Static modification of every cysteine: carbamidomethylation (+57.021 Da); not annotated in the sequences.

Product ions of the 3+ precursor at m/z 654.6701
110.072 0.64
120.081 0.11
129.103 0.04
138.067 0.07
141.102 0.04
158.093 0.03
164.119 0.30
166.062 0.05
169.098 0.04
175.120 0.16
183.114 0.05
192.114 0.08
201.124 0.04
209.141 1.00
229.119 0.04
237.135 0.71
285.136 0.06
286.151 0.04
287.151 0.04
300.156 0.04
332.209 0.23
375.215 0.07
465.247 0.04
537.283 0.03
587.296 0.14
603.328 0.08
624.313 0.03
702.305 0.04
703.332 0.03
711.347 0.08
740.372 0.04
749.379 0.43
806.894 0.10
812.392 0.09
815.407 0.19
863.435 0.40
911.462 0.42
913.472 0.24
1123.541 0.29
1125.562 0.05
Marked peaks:
y_1 +R 175.120
y_4 +SFQ 537.283
y_5 +S 624.313
y_6 +S 711.347
y_7 +T 812.392
y_8 +V 911.462
y_10 +PD 1123.541
y_13^2 +AFR 749.379
y_14^2 +D 806.894
y_15^2 +I 863.435
b_2 +HV 237.135
b_4 +ID 465.247
y_1-NH3 158.093
y_2-NH3 286.151
y_13-H2O^2 740.372
b_3-H2O 332.209
a_2 209.141
int(VT-H2O) 183.114
int(VT) 201.124
int(ID) 229.119
int(IDA) 300.156
int(AFR) 375.215
H immonium 110.072
F immonium 120.081
Hits: {"HVIDAFRPDVTSSSFQR": 0.99}
PTMs: none; Calculated mass: 1960.9755 Da; Precursor mass error: +6.6 ppm; Cleavages seen: 10 of 16; Precursor neutral mass: 1960.988 Da; Residues the ladder does not order: H1-V2, A5-R7, P8-D9, S14-Q16

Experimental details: Species sampled: Homo sapiens. Fragmented using HCD.